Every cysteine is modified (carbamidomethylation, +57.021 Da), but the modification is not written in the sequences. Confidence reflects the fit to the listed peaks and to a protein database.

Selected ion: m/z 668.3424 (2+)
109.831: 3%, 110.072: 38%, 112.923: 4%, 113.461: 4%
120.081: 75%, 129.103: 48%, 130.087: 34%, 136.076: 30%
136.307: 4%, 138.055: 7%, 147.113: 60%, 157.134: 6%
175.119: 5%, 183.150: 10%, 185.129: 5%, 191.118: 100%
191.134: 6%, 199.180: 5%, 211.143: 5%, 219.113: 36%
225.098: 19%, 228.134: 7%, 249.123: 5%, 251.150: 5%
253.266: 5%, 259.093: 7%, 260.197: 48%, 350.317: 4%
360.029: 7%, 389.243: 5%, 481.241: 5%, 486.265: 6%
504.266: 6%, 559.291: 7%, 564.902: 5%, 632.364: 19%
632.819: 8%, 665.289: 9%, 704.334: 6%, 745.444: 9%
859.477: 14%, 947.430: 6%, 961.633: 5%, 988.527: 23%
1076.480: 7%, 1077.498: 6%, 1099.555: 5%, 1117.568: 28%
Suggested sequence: AFEENLKDEIK (confidence 99%)
Chemical formula: C59H94N14O21; Bonds covered: 10 of 10; Measured neutral mass: 1334.670 Da; Residues whose order the peaks leave open: none
Fragment assignments:
120.08,imm. F
129.10,y1-H2O
130.09,y1-NH3
147.11,y1
191.12,a2
219.11,b2
228.13,internal NL
259.09,internal EE
260.20,y2
389.24,y3
486.27,y4-H2O
504.27,y4
559.29,y9(2+)
632.36,y5
632.82,y10(2+)
704.33,b6
745.44,y6
859.48,y7
947.43,b8
988.53,y8
1076.48,b9
1099.56,y9-H2O
1117.57,y9

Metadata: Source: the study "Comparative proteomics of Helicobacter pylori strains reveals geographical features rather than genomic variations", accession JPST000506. Experimental condition: organism: Helicobacter pylori. The protease used was trypsin.